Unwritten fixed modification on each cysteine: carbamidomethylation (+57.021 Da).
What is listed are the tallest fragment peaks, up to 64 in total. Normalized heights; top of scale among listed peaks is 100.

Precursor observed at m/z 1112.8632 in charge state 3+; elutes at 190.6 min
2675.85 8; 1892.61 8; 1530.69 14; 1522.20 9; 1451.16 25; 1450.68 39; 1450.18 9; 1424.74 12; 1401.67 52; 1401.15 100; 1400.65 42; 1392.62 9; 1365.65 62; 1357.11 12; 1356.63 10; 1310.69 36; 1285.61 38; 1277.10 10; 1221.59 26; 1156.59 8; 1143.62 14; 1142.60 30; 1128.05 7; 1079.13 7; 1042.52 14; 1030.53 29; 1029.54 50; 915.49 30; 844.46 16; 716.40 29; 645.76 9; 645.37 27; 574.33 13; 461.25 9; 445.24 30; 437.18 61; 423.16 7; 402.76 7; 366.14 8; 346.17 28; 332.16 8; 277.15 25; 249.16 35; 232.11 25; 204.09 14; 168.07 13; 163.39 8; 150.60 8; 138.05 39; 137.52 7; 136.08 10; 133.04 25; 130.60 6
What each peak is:
  461.25 y4
  574.33 y5 +L
  645.37 y6 +A
  716.40 y7 +A
  844.46 y8 +Q
  915.49 y9 +A
  1029.54 y10 +N
  1310.69 y13 +PAL
  1424.74 y14 +N
  1042.52 y20++
  1156.59 y22++ +LD
  1400.65 y26++
  1450.18 y27++ +V
  277.15 b2 +IY
  437.18 b3 +C
  1356.63 y25-NH3++
  249.16 a2
  133.04 imm(C(cam))
  136.08 imm(Y)
  1401.15 y26++ M+1
  1450.68 y27++ M+1
Putative peptide: IYCVACQELDSDVDKDNPALNAQAALSQAR via the M+1 peak (confidence 45%); alternatively IYCVACQ[+0.9840]ELDSDVDKDNPALNAQAALSQAR (confidence 35%); alternatively IYCVACQELDSDVDKDN[+0.9840]PALNAQAALSQAR (confidence 5%)
Protein's organism: Homo sapiens

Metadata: The sample was obtained from Homo sapiens. Sample conditions: fraction: 05. Digestion was done with trypsin. Note that fragmentation was by HCD.